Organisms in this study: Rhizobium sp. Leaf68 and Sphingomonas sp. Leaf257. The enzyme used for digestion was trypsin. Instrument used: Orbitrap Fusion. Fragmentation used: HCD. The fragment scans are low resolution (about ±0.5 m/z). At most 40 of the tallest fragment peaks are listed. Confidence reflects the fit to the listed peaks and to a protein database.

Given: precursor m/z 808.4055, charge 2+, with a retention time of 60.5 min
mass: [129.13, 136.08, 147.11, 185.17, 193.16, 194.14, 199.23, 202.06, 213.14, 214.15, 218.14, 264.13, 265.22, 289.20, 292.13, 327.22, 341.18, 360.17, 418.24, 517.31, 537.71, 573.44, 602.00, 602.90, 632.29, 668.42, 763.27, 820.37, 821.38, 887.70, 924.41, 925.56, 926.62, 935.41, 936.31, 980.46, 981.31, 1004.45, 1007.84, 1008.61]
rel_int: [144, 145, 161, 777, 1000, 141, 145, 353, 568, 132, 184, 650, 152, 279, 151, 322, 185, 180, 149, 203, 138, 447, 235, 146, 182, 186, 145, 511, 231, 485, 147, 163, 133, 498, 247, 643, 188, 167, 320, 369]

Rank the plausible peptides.
LVNSGPLDGMDVEAAK - 0.99

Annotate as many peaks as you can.
147.11 is y1, 218.14 is y2, 289.20 is y3, 418.24 is y4, 517.31 is y5, 632.29 is y6, 763.27 is y7, 820.37 is y8, 935.41 is y9, 573.44 is y11^2, 602.00 is y12^2, 213.14 is b2, 327.22 is b3, 129.13 is y1-18, 185.17 is a2, 821.38 is y8 isotope, 936.31 is y9 isotope

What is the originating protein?
Leucine--tRNA ligase (leuS, A0A7Y7QUS2, Sphingomonas sanguinis), residues 384 to 399.